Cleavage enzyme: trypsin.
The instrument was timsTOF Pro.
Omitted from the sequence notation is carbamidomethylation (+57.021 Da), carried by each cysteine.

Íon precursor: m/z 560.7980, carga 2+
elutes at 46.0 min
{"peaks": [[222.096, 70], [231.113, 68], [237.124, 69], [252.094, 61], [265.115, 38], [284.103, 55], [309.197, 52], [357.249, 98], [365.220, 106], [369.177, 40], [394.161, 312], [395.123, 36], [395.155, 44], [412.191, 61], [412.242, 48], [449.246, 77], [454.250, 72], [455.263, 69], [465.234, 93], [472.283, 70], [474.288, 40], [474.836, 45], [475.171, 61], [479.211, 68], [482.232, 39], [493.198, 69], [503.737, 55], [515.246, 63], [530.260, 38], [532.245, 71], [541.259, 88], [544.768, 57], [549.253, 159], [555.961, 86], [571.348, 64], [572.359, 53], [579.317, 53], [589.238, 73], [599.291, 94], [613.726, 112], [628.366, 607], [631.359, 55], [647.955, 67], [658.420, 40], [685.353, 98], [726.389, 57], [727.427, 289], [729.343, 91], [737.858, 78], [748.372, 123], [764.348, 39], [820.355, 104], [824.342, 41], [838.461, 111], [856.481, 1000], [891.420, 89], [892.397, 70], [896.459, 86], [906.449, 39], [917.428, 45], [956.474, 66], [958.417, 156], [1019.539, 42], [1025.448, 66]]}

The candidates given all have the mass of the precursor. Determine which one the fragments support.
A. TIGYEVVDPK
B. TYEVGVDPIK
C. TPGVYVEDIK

Pick B, TYEVGVDPIK. Series b and y, matched ions: 2 for A, 10 for B and 1 for C.

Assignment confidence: 0.99
Interpreted peaks: {"357.249": "y3", "472.283": "y4", "571.348": "y5", "628.366": "y6", "727.427": "y7", "856.481": "y8", "1019.539": "y9", "265.115": "b2", "394.161": "b3", "764.348": "b7", "838.461": "y8-H2O", "532.245": "b5-H2O", "956.474": "b9-H2O", "237.124": "a2", "369.177": "internal GVDP"}